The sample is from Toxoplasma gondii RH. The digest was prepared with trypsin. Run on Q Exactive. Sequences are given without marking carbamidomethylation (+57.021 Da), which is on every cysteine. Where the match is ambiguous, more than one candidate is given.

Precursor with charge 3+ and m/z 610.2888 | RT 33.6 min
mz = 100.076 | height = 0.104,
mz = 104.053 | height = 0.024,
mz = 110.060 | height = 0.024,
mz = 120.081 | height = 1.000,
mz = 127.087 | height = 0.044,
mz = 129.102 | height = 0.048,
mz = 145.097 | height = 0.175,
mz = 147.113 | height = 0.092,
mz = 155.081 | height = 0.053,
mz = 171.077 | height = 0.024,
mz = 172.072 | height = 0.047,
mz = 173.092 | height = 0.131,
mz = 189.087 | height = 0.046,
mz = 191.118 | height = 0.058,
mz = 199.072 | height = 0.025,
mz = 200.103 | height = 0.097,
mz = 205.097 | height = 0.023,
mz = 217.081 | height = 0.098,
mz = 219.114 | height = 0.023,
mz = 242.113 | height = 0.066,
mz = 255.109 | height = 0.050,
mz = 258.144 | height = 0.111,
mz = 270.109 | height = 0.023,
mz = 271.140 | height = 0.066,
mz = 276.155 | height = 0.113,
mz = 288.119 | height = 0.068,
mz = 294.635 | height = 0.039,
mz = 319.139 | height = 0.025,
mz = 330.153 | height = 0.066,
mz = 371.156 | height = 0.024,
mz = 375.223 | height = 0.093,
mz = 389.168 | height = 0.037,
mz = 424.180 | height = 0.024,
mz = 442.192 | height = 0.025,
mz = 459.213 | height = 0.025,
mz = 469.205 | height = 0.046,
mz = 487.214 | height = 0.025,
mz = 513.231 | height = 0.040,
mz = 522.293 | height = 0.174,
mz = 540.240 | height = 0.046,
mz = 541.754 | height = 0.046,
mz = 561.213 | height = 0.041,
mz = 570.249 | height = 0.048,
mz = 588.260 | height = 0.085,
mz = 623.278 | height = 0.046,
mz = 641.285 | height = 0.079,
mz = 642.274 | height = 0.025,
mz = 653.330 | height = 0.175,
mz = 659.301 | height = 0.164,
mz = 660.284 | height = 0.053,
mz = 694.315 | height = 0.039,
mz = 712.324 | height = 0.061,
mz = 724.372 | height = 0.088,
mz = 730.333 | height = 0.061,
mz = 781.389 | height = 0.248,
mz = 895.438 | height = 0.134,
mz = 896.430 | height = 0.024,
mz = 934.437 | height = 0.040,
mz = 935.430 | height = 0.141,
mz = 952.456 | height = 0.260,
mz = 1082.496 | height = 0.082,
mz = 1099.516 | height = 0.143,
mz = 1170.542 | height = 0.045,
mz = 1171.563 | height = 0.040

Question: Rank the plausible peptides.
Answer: ATSEAQAAFGNGAMFVEK
Assignment confidence: 99%

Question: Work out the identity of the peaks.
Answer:
mz,ion
104.053,immonium M
120.081,immonium F
129.102,y1-H2O
145.097,a2
147.113,y1
155.081,b2-H2O
171.077,int. TS-H2O
172.072,int. GN
173.092,b2
189.087,int. TS
191.118,int. AF-CO
199.072,int. SE-H2O
200.103,int. AQ
205.097,int. FG
217.081,int. SE
219.114,int. AF
242.113,b3-H2O
258.144,y2-H2O
270.109,int. SEA-H2O
271.140,int. AQA
276.155,y2
288.119,int. SEA
319.139,int. FGN
371.156,b4-H2O
375.223,y3
389.168,b4
442.192,b5-H2O
522.293,y4
541.754,y10-NH3++
570.249,b6-H2O
588.260,b6
641.285,b7-H2O
642.274,b7-NH3
653.330,y5
659.301,b7
712.324,b8-H2O
724.372,y6
730.333,b8
781.389,y7
895.438,y8
934.437,b10
935.430,y9-NH3
952.456,y9
1082.496,y10-NH3
1099.516,y10
1170.542,y11